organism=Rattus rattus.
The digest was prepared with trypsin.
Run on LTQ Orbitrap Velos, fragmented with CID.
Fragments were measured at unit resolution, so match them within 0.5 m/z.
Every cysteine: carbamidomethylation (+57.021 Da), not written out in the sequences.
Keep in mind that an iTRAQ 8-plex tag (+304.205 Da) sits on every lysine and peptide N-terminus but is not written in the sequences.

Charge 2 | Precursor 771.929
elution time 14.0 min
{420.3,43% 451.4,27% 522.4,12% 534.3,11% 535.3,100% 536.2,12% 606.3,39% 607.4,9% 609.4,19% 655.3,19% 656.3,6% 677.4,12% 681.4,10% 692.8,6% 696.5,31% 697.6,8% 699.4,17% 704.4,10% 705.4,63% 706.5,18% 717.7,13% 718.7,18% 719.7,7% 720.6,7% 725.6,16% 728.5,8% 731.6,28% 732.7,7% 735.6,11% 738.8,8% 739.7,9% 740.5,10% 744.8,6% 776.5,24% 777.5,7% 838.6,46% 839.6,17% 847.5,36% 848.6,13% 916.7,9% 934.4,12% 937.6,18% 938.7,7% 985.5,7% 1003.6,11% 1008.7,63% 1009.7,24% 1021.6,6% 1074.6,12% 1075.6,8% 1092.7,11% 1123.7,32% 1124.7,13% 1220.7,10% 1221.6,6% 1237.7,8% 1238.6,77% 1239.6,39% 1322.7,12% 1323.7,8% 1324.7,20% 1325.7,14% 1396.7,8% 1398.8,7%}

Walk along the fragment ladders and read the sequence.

Precursor record: m/z 771.929 | charge 2+ | neutral mass 1541.843 Da.

Here is the y series, read from the C-terminus and starting from water plus a proton (19.018):
y1 451.4: +432.4 = K(+304.21)
y2 522.4: +71.0 = A
y3 609.4: +87.0 = S
y4 696.5: +87.1 = S
y6 838.6: +142.1 = a mass that would fit A + A
y7 937.6: +99.0 = V
y8 1008.7: +71.1 = A
y9 1123.7: +115.0 = D
Final y -> MH+: 419.2 = D with the terminal +304.21

b fragments, read from the N-terminus, starting with one proton (1.007):
b1 420.3: +419.3 = D with the terminal +304.21
b2 535.3: +115.0 = D
b3 606.3: +71.0 = A
b4 705.4: +99.1 = V
b5 776.5: +71.1 = A
b6 847.5: +71.0 = A
b7 934.4: +86.9 = S
b8 1021.6: +87.2 = S
b9 1092.7: +71.1 = A
From the end of the b ladder to the whole peptide (MH+, less water): 432.1 = K(+304.21)

The match is the peptide DDAVAASSAK. Its calculated mass is 1541.851 Da.

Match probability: 99%
Explained peaks:
420.3  b1
451.4  y1
522.4  y2
535.3  b2
536.2  b2 13C
606.3  b3
607.4  b3 13C
609.4  y3
677.4  a4
696.5  y4
697.6  y4 13C
705.4  b4
706.5  b4 13C
776.5  b5
777.5  b5 13C
838.6  y6
839.6  y6 13C
847.5  b6
848.6  b6 13C
934.4  b7
937.6  y7
938.7  y7 13C
1003.6  b8-H2O
1008.7  y8
1009.7  y8 13C
1021.6  b8
1074.6  b9-H2O
1075.6  b9-H2O 13C
1092.7  b9
1123.7  y9
1124.7  y9 13C